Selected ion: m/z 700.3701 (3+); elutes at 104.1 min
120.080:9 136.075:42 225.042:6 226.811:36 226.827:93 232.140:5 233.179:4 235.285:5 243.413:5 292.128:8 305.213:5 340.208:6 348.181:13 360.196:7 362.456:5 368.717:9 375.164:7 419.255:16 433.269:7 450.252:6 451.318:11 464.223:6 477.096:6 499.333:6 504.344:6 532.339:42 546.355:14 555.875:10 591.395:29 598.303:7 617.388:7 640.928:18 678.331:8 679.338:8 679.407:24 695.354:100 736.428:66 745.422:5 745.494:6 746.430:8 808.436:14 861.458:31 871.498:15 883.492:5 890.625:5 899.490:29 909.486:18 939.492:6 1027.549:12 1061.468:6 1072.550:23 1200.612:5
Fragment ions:
mz,ion
232.140,y2
360.196,y3
598.303,y5
695.354,y6
348.181,y6^2
808.436,y7
909.486,y8
1072.550,y9
1200.612,y10
419.255,b1
532.339,b2
679.407,b3
736.428,b4
899.490,b5
1027.549,b6
678.331,y6-NH3
504.344,a2
871.498,a5
292.128,internal YQ
464.223,internal PTHQ
120.080,imm(F)
136.075,imm(Y)
305.213,whole tag
Possible sequences: {"[TMTpro]-NIFGYQYTIPTHQGR": "99%"}
Mods: a TMTpro tag on the N-terminus
Elemental formula: C90[13C]7H144N24[15N]2O26
Error: -1.7 ppm
Backbone bonds with an ion: 12 of 14
Order not shown by the fragments: T11-H12, G14-R15

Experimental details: Peptides were generated by digestion with trypsin. MS used: Orbitrap Fusion Lumos.